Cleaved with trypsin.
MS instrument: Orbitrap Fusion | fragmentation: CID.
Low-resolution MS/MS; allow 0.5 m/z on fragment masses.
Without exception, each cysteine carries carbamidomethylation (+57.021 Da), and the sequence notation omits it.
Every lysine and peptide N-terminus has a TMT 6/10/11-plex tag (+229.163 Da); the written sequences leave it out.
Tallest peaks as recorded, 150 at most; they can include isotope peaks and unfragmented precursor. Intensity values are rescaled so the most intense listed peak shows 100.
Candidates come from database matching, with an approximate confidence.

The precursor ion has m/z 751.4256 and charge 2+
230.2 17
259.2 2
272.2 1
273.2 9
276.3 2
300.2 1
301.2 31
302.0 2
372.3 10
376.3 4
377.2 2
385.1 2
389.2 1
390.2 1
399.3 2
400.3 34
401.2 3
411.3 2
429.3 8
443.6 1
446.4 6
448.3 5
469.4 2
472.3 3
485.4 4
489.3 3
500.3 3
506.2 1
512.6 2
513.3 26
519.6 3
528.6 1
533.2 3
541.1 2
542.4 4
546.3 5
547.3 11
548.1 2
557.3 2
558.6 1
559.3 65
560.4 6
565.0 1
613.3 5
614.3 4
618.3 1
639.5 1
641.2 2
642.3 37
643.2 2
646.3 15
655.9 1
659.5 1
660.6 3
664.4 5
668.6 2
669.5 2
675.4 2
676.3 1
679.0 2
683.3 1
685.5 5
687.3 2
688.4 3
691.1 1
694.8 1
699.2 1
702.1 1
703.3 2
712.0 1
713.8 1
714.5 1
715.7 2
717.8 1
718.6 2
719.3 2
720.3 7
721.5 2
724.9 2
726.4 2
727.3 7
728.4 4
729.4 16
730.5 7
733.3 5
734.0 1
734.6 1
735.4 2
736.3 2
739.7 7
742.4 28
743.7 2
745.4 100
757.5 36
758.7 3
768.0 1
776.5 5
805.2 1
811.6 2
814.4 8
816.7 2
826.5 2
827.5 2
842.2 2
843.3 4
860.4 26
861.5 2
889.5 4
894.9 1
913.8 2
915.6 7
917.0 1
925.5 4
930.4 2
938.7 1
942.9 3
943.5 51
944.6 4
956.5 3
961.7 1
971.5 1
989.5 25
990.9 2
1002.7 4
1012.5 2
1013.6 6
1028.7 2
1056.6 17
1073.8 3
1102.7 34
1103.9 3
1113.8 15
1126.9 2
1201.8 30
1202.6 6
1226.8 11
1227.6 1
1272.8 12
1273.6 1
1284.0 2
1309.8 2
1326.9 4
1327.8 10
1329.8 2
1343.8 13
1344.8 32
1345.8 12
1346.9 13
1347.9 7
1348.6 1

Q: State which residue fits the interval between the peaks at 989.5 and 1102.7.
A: They sit 113.2 apart, and that matches leucine or isoleucine (L/I) (residue mass 113.1).

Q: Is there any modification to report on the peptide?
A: Negative.

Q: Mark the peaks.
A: y_4 = 446.4 | y_5 = 559.3 | y_6 = 688.4 | y_7 = 745.4 | y_8 = 860.4 | y_9 = 989.5 | y_10 = 1102.7 | y_11 = 1201.8 | b_1 = 301.2 | b_2 = 400.3 | b_3 = 513.3 | b_4 = 642.3 | b_5 = 757.5 | b_6 = 814.4 | b_7 = 943.5 | b_8 = 1056.6 | b_9 = 1113.8 | b_10 = 1226.8 | b_11 = 1327.8 | y_4-NH3 = 429.3 | y_5-NH3 = 542.4 | b_7-H2O = 925.5 | b_11-H2O = 1309.8 | a_1 = 273.2 | a_2 = 372.3 | a_3 = 485.4 | a_5 = 729.4 | prec-H2O^2+ = 742.4 | b_2 13C = 401.2 | y_5 13C = 560.4 | b_4 13C = 643.2 | y_8 13C = 861.5 | b_7 13C = 944.6 | y_11 13C = 1202.6

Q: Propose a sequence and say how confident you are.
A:
1. AVLEDGEIGLTR - confident

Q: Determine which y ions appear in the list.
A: y4, y5, y6, y7, y8, y9, y10 and y11.

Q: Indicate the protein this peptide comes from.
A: Radial spoke protein 7 (PAPYR_8777, A0ABQ8UDY9), residues 176 to 187.

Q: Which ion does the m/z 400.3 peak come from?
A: Ion b_2 is the peak at m/z 400.3: the first 2 residues (AV), charge 1+.